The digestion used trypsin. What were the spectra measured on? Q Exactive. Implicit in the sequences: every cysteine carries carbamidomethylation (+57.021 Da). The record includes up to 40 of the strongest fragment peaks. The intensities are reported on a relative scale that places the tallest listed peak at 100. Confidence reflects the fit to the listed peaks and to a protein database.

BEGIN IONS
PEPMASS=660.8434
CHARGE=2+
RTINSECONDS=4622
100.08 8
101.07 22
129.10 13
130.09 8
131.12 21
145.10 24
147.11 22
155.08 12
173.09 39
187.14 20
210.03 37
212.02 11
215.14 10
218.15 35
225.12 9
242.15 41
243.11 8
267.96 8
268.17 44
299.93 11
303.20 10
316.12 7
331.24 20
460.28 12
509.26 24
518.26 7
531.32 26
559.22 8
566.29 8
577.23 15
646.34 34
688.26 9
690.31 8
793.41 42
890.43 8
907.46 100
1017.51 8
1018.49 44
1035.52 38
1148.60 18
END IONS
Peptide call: ATLQNFDAEIAK
How sure: confident, 99%
Modifications: none; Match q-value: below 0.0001; Residues the ladder does not order: A1-T2
Interpreted peaks: 101.07 Q immonium | 129.10 y1-H2O | 130.09 y1-NH3 | 145.10 a2 | 147.11 y1 | 155.08 b2-H2O | 173.09 b2 | 187.14 internal-TL-CO | 215.14 internal-TL | 218.15 y2 | 242.15 internal-LQ | 243.11 internal-QN | 268.17 b3-H2O | 316.12 internal-DAE | 331.24 y3 | 460.28 y4 | 509.26 y9-H2O(2+) | 518.26 y9(2+) | 531.32 y5 | 566.29 y10-NH3(2+) | 646.34 y6 | 793.41 y7 | 890.43 y8-NH3 | 907.46 y8 | 1017.51 y9-H2O | 1018.49 y9-NH3 | 1035.52 y9 | 1148.60 y10